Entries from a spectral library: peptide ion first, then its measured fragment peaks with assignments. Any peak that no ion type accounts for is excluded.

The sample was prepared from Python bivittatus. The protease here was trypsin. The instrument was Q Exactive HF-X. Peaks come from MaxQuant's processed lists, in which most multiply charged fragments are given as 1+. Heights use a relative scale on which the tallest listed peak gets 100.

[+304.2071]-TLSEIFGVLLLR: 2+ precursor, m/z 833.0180
120.081, 44.7 <imm F>
175.119, 88.0 <y(1)>
305.214, 32.2 <intact tag>
406.262, 63.3 <b(1)>
519.348, 17.4 <b(2)>
606.379, 15.9 <b(3)>
735.421, 47.6 <b(4)>
817.529, 24.1 <y(7)>
824.512, 44.1 <p-NH3(2+)>
848.504, 23.3 <b(5)>
930.614, 45.7 <y(8)>
1052.595, 100.0 <b(7)>
1146.687, 46.7 <y(10)>
1151.662, 47.2 <b(8)>
Est. probability: 99%

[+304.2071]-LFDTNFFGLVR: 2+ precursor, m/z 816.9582
120.081, 17.9 <imm F>
175.119, 23.8 <y(1)>
305.214, 8.2 <intact tag>
390.303, 7.1 <a(1)>
418.298, 14.9 <b(1)>
680.393, 12.8 <b(3)>
895.484, 9.7 <b(5)>
953.520, 55.5 <y(8)>
1042.553, 7.2 <b(6)>
1068.547, 10.8 <y(9)>
1215.615, 18.3 <y(10)>
1632.906, 100.0 <p>
Est. probability: 99%

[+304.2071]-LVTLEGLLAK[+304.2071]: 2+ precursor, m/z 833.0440
305.214, 18.3 <intact tag>
390.304, 11.0 <a(1)>
418.299, 44.4 <b(1)>
451.320, 42.3 <y(1)>
489.373, 3.7 <a(2)>
517.367, 26.7 <b(2)>
522.357, 25.2 <y(2)>
600.404, 3.7 <b(3)-H2O>
618.414, 14.3 <b(3)>
635.442, 19.3 <y(3)>
731.498, 12.0 <b(4)>
748.526, 4.3 <y(4)>
805.547, 21.5 <y(5)>
860.541, 18.0 <b(5)>
917.563, 17.5 <b(6)>
934.589, 10.6 <y(6)>
1002.652, 6.1 <a(7)>
1030.648, 26.5 <b(7)>
1047.673, 8.3 <y(7)>
1143.730, 17.7 <b(8)>
1148.720, 16.5 <y(8)>
1214.769, 11.1 <b(9)>
1247.790, 13.5 <y(9)>
1665.079, 100.0 <p>
Est. probability: 99%

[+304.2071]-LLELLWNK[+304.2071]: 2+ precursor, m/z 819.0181
159.092, 3.1 <imm W>
305.214, 22.6 <intact tag>
356.217, 4.5 <LEL internal>
390.304, 17.2 <a(1)>
418.299, 44.5 <b(1)>
451.320, 27.3 <y(1)>
531.383, 24.6 <b(2)>
565.363, 37.5 <y(2)>
632.431, 3.9 <a(3)>
660.425, 48.6 <b(3)>
745.514, 5.7 <a(4)>
751.442, 45.6 <y(3)>
773.509, 52.6 <b(4)>
858.596, 5.6 <a(5)>
864.527, 24.7 <y(4)>
886.594, 53.8 <b(5)>
977.610, 15.1 <y(5)>
1044.677, 3.9 <a(6)>
1072.671, 12.0 <b(6)>
1106.653, 11.0 <y(6)>
1186.712, 11.0 <b(7)>
1219.739, 15.1 <y(7)>
1637.028, 100.0 <p>
Est. probability: 99%

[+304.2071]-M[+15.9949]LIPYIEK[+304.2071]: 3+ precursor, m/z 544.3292
136.076, 8.5 <imm Y>
215.139, 2.6 <IE-CO internal>
233.129, 54.6 <PY-CO internal>
243.134, 1.9 <IE internal>
261.123, 37.0 <PY internal>
281.679, 2.4 <y(2)-H2O(2+)>
305.214, 12.4 <intact tag>
374.208, 5.7 <IPY internal>
451.320, 44.5 <y(1)>
452.250, 84.4 <b(1)>
501.336, 24.8 <b(2)-CH4SO>
503.250, 2.5 <PYIE internal>
537.339, 19.5 <a(2)>
562.352, 9.7 <y(2)-H2O>
565.334, 100.0 <b(2)>
580.363, 63.6 <y(2)>
614.420, 21.0 <b(3)-CH4SO>
650.423, 24.3 <a(3)>
678.418, 54.2 <b(3)>
693.447, 42.0 <y(3)>
856.510, 15.8 <y(4)>
874.537, 2.8 <b(5)-CH4SO>
910.539, 1.8 <a(5)>
938.534, 7.4 <b(5)>
953.563, 40.1 <y(5)>
Est. probability: 99%

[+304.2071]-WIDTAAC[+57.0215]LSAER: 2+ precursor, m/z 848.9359
158.093, 2.4 <y(1)-NH3>
175.119, 19.1 <y(1)>
305.214, 8.0 <intact tag>
463.299, 6.3 <a(1)>
491.294, 11.0 <b(1)>
575.314, 2.7 <y(5)>
604.379, 4.1 <b(2)>
719.405, 10.1 <b(3)>
873.481, 2.2 <b(5)-H2O>
877.421, 2.8 <y(8)>
891.490, 3.4 <b(5)>
962.526, 6.3 <b(6)>
978.468, 26.9 <y(9)>
1093.494, 9.4 <y(10)>
1122.557, 2.7 <b(7)>
1206.578, 12.4 <y(11)>
1696.865, 100.0 <p>
Est. probability: 99%